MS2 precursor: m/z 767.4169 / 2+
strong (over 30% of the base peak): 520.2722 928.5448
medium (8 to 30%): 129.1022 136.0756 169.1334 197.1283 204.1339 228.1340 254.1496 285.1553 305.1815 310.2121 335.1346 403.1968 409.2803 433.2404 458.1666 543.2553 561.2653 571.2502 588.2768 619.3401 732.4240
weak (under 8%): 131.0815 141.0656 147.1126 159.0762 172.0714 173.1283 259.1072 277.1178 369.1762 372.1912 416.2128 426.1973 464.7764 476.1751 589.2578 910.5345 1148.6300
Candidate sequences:
#1 GTLNGYPVIVSQTGK (confidence 0.99)
Theoretical neutral mass: 1532.8199 Da; Error: -0.4 ppm; Matched intensity: 82%; Bond coverage: 10 of 14; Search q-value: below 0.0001; Taxon: Aliivibrio salmonicida; Observed mass: 1532.819 Da; Residues whose order the peaks leave open: G1-T2, L3-N4, G5-Y6, P7-V8
Peaks accounted for: y_1+ (147.1126), y_2+ (204.1339), y_3+ (305.1815), y_4+ (433.2404), y_5+ (520.2722), y_6+ (619.3401), y_7+ (732.4240), y_9+ (928.5448), y_9++ (464.7764), y_11+ (1148.6300), b_2+ (159.0762), y_1-H2O+ (129.1022), y_4-NH3+ (416.2128), y_9-H2O+ (910.5345), b_2-H2O+ (141.0656), b_3-H2O+ (254.1496), b_4-NH3+ (369.1762), b_5-NH3+ (426.1973), b_6-H2O+ (588.2768), b_6-NH3+ (589.2578), a_2+ (131.0815), internal-PV-CO (169.1334), internal-NG (172.0714), internal-PV (197.1283), internal-LN (228.1340), internal-LNG (285.1553), internal-PVI (310.2121), internal-NGY (335.1346), internal-PVIV (409.2803), imm Y (136.0756)

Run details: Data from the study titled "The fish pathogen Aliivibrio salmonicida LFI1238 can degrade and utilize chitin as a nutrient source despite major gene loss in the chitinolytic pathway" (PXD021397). The analysed material came from Aliivibrio salmonicida LFI1238. The sample: strain: LFI1238; medium: minimal medium with 1% beta-chitin as sole carbon source; time: mid-exponential phase. Enzyme used for proteolysis: trypsin. Setup: Q Exactive, HCD.